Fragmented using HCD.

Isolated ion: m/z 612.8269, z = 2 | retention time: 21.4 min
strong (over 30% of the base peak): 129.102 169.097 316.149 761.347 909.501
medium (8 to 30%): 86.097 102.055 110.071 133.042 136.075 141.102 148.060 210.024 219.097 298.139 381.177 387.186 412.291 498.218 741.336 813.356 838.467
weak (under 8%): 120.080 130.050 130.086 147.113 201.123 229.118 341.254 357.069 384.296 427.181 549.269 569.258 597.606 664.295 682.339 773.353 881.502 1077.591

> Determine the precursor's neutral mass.
The expression (m/z − 1.00728) × 2 evaluates to 1223.639 Da.

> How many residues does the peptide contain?
The peptide has 12 residues.

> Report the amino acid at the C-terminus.
E, that is, glutamate.

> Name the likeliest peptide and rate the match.
KVLAPAEEAPAE, high, 99%

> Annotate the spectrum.
148.060: y1 +E
219.097: y2 +A
316.149: y3 +P
387.186: y4 +A
813.356: y8
341.254: b3 +KVL
412.291: b4 +A
838.467: b8
909.501: b9 +A
1077.591: b11 +PA
130.050: y1-18
298.139: y3-18
498.218: y5-18
384.296: a4
881.502: a9
141.102: int AP-28
169.097: int AP
427.181: int PAEE
86.097: Imm-L/I
102.055: Imm-E

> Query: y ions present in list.
y1, y2, y3, y4 and y8.

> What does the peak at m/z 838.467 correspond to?
Ion b8 is the peak at m/z 838.467: the first 8 residues (KVLAPAEE), charge 1+.

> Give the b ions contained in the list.
b3, b4, b8, b9 and b11.